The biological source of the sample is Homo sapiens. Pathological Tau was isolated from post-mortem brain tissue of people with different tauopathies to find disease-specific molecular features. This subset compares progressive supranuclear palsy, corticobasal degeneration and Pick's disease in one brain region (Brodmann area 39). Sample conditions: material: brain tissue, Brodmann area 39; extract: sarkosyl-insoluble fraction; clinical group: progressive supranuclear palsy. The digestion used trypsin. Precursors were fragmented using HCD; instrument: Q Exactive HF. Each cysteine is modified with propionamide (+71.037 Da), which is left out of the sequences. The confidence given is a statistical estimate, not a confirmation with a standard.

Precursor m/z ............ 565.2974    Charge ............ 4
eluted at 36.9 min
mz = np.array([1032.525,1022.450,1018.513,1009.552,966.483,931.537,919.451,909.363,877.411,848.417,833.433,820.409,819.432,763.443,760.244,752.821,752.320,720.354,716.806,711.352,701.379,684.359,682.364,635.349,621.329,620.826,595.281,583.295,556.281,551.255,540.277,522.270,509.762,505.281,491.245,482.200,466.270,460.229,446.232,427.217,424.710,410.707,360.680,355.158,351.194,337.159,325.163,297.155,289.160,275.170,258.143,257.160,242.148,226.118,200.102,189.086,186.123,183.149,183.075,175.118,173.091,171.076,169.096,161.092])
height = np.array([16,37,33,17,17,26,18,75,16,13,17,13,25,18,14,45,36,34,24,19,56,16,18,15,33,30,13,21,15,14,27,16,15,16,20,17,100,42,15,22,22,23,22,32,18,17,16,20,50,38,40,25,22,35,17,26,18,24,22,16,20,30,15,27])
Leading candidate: AQHVFQHAVPQEGKPITN[Deamidated]QK
Reliability: 98%
Elemental formula: C100H156N30O30
Monoisotopic mass: 2257.1604 Da
Error: +0.1 ppm
Bond coverage: 10 of 19
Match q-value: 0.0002
Species: Homo sapiens
Neutral mass: 2257.160 Da
Stretches of unproven order: A1-Q2, V4-F5, P10-K14, P15-I16, T17-N18, Q19-K20
Matched peaks:
183.075: b2-NH3
200.102: b2
257.160: y2-H2O
258.143: y2-NH3
275.170: y2
337.159: b3
351.194: y6(2+)
355.158: internal-PQE
424.710: b7(2+)
427.217: internal-PITN[Deamidated]
460.229: b8(2+)
491.245: y4
509.762: b9(2+)
540.277: internal-PQEGK
583.295: b5
620.826: y11(2+)
621.329: y11(2+) M+1
684.359: y6-NH3
701.379: y6
711.352: b6
848.417: b7
919.451: b8
1018.513: b9